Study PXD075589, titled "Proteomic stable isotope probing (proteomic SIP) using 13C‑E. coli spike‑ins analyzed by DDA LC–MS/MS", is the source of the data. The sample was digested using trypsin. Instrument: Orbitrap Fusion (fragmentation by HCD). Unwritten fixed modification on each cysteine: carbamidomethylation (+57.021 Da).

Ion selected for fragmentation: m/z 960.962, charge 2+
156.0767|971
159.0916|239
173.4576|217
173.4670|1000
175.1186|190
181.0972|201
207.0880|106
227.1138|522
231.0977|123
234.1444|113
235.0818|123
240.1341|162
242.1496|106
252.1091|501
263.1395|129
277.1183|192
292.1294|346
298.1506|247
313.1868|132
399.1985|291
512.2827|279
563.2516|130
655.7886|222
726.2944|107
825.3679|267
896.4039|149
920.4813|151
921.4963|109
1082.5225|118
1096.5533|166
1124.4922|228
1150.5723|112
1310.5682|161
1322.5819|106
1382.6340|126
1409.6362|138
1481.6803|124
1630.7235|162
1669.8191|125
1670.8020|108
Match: HNCGGSLVANNWVLTAAH
Confidence: 99%
Calculated monoisotopic mass: 1919.9061 Da | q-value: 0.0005 | Termini: one end was not made by the enzyme | Residues the ladder does not order: H1-N2, C3-L7
Interpreted peaks:
156.08 → y1
159.09 → W immonium
227.11 → y2
235.08 → b2-NH3
252.11 → b2
298.15 → y3
399.20 → y4
512.28 → y5
655.79 → b12^2
726.29 → b7
825.37 → b8
896.40 → b9
1096.55 → y10
1124.49 → b11
1310.57 → b12
1409.64 → b13
1669.82 → y16